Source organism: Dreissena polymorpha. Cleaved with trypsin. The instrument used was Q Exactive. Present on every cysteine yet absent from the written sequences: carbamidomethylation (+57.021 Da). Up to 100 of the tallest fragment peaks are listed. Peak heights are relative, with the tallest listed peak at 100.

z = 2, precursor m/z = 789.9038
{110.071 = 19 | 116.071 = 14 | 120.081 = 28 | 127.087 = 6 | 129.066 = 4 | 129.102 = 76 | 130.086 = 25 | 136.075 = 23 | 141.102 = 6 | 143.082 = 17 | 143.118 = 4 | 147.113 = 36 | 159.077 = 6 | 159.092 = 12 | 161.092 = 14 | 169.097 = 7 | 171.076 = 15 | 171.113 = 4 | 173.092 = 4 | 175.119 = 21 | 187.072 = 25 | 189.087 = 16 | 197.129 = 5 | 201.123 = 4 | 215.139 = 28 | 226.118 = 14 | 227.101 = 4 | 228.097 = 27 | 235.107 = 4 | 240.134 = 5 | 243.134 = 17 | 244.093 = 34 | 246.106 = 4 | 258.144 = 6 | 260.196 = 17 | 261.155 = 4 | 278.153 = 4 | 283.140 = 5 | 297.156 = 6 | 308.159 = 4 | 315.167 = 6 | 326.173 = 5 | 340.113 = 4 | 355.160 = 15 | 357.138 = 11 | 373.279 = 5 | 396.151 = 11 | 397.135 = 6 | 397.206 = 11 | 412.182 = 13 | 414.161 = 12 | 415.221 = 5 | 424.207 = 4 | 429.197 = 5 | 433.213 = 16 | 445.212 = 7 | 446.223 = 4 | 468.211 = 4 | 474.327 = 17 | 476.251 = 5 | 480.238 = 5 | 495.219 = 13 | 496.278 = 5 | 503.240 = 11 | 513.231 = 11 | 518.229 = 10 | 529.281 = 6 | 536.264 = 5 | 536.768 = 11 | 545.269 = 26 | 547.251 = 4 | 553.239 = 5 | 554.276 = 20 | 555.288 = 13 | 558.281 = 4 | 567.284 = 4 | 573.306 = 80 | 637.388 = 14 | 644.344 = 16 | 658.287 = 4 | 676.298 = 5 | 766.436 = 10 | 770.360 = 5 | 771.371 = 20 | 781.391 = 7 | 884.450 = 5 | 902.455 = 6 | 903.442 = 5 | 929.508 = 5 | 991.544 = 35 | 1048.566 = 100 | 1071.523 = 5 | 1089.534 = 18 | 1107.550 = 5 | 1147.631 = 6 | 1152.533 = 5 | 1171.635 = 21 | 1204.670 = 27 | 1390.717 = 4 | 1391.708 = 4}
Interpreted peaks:
m/z 147.113: y1
m/z 260.196: y2
m/z 373.279: y3
m/z 474.327: y4
m/z 637.388: y5
m/z 766.436: y6
m/z 991.544: y8
m/z 496.278: y8^2
m/z 1048.566: y9
m/z 1147.631: y10
m/z 1390.717: y13
m/z 189.087: b2
m/z 246.106: b3
m/z 129.102: y1-18
m/z 130.086: y1-17
m/z 171.076: b2-18
m/z 228.097: b3-18
m/z 357.138: b4-18
m/z 414.161: b5-18
m/z 513.231: b6-18
m/z 161.092: a2
m/z 781.391: precursor-17^2
m/z 244.093: internal GEG
m/z 283.140: internal GPQ
m/z 355.160: internal PQE
m/z 412.182: internal GPQE
m/z 136.075: imm(Y)
m/z 1391.708: y13+i
Leading candidate: STGEGVGPQEYTLIK
How sure: very high, 99%
Other possibilities: -
Molecular formula: C69H111N17O25
Mass error: -0.4 ppm
Explained intensity: 43%
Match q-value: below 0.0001
From protein: leucine--tRNA ligase (DPMN_112863, A0A9D4KH66)
Location: 253-267
Protein's organism: Dreissena polymorpha
Observed mass: 1577.793 Da
Residues the ladder does not order: S1-T2, E4-G5, P8-Q9